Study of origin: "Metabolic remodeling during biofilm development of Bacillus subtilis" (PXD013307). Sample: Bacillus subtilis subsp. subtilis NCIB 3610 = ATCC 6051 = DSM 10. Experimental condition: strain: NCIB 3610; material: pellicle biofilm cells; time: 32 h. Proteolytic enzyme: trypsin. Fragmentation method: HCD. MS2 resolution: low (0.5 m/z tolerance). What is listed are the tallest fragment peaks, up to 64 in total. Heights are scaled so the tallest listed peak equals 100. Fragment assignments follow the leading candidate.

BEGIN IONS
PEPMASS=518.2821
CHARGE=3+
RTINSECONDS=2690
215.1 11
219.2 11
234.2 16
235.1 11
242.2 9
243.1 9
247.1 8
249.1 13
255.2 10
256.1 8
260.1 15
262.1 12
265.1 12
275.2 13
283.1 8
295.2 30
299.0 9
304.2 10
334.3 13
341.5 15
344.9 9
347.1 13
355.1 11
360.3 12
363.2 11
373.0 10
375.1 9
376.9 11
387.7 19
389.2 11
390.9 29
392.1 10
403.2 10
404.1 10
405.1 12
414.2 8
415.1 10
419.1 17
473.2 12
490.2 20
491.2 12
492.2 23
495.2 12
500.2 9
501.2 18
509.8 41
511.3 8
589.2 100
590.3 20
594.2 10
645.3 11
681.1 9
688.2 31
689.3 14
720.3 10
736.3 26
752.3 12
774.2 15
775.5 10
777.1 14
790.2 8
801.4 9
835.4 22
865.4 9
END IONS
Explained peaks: 403.2: y4+; 589.2: y6+; 295.2: y6++; 688.2: y7+; 801.4: y8+; 720.3: y16++; 243.1: b2+; 414.2: b5+; 511.3: b6+; 752.3: b9+; 376.9: b9++; 865.4: b10+; 215.1: a2+; 509.8: b12-H2O++ or b12-NH3++; 590.3: y6+ isotope; 689.3: y7+ isotope
Plausible peptides: {"IEGGGPIGAIVADANAK": "99%"}
Modifications: none; Calculated monoisotopic mass: 1551.8257 Da; Backbone bonds with an ion: 8 of 16; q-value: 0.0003; Protein match: 33 kDa chaperonin (hslO, P37565); Location: 66-82; Organism: Bacillus subtilis; Neutral mass: 1551.824 Da; Residues whose order the peaks leave open: I7-A9, A12-D13, A14-K17